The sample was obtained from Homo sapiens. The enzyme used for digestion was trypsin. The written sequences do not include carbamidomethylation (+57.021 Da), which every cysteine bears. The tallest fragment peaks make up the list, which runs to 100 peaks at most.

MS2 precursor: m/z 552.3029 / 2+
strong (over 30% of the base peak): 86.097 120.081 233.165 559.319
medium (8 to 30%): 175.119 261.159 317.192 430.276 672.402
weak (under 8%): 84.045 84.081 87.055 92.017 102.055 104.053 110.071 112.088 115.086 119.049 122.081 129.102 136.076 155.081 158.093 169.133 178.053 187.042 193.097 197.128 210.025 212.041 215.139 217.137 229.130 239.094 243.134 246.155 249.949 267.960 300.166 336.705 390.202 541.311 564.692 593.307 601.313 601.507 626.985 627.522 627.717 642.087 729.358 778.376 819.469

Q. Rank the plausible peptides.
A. KMREELAAR
Confidence in the match: 99%

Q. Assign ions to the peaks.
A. y1 +R at 175.12, y2 +A at 246.16, y3 +A at 317.19, y4 +L at 430.28, y5 +E at 559.32, y1-NH3 at 158.09, y2-NH3 at 229.13, y3-NH3 at 300.17, y5-H2O at 541.31, int(EL-CO) at 215.14, int(EL) at 243.13, Imm-E-H2O at 84.05, Imm-K-NH3 at 84.08, Imm-L/I at 86.10, Imm-E at 102.06, Imm-M at 104.05, Imm-R-NH3 at 112.09